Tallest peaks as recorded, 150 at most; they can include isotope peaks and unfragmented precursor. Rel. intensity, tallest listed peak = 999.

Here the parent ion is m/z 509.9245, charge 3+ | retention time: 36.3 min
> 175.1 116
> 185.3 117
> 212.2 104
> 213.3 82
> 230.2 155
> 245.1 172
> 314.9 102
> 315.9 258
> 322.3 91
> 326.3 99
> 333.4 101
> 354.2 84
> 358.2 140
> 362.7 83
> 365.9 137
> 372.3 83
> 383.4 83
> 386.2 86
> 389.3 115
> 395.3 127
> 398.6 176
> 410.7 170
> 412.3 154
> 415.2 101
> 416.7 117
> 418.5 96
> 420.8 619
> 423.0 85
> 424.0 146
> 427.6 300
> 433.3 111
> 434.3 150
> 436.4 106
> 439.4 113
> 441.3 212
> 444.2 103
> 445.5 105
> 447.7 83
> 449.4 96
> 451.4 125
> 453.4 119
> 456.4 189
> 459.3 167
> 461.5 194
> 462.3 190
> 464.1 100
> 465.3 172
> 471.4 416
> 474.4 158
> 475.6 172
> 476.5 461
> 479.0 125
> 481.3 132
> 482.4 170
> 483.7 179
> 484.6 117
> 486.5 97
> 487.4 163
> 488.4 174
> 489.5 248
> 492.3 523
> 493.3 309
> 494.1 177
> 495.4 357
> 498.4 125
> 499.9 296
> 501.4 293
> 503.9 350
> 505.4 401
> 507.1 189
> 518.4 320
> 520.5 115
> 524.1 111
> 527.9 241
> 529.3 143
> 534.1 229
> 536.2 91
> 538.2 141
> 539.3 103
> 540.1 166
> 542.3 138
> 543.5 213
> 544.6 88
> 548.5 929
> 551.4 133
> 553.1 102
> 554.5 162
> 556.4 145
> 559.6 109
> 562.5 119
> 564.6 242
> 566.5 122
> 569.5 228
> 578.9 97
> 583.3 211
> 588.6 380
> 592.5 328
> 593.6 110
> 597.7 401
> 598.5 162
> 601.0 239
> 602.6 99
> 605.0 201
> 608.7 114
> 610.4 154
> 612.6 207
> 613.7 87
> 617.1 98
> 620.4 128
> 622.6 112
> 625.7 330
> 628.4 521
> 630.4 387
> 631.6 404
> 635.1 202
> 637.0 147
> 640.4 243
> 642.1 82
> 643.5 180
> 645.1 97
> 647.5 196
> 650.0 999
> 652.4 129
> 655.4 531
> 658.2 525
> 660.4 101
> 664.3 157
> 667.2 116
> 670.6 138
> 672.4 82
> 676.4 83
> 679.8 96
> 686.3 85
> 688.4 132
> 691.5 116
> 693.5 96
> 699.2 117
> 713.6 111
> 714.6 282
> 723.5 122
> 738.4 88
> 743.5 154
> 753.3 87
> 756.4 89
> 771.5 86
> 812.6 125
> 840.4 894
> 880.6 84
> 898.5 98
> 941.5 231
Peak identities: y1 +R at 175.1 | y5 at 630.4 | y6 +L at 743.5 | y7 +P at 840.4 | y7^2 at 420.8 | y8 +T at 941.5 | y8^2 at 471.4 | y10^2 +EL at 592.5 | y11^2 +D at 650.0 | y12^3 +K at 476.5 | b2 +TK at 230.2 | b4 +DE at 474.4 | b6 +LT at 688.4 | b8 +PL at 898.5 | b9^2 +H at 518.4
Possible sequences:
- TKDELTPLHC(+57.02)ASR | near certain
Modified residues: carbamidomethylation on C10 | Backbone bonds with an ion: 10 of 12 | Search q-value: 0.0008 | Protein match: Ankyrin-1 isoform X1 (ANK1, A0A6J0SM25) | Location: 309-321

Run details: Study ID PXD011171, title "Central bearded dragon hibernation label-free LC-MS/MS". Sample origin: Pogona vitticeps. Digest: trypsin. Instrument = Orbitrap Fusion Lumos. Fragment tolerance: 0.5 m/z.